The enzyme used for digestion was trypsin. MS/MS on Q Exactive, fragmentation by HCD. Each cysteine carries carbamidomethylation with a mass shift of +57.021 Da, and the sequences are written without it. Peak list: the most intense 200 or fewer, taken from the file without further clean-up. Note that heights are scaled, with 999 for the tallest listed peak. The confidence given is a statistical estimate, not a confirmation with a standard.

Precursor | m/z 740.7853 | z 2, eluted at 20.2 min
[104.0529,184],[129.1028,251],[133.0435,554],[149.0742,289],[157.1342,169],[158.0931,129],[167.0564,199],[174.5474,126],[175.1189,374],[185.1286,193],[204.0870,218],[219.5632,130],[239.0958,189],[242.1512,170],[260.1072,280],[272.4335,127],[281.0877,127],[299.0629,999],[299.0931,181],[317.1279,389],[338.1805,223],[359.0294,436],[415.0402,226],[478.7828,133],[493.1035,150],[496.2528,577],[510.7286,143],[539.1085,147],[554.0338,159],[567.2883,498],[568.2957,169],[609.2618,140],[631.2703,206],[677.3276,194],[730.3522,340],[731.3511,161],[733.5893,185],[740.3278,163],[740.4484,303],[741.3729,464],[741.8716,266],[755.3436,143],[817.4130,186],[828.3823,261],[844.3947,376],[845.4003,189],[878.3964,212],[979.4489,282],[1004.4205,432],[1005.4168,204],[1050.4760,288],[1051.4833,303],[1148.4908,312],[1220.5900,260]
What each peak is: y1 at 175.1189, y2 at 338.1805, y4 at 496.2528, y5 at 567.2883, y6 at 730.3522, y7 at 844.3947, y8 at 1004.4205, y10 at 1148.4908, y1-NH3 at 158.0931, imm(C(cam)) at 133.0435, y5 M+1 at 568.2957, y6 M+1 at 731.3511, y7 M+1 at 845.4003, y8 M+1 at 1005.4168
Peptide: GDCGSCNYAGTYR
Chance of being right: 0.99
Modifications: only the fixed ones | Elemental formula: C58H85N19O23S2 | Calculated mass: 1479.5507 Da | Mass error: +3.6 ppm | Matched intensity: 32% | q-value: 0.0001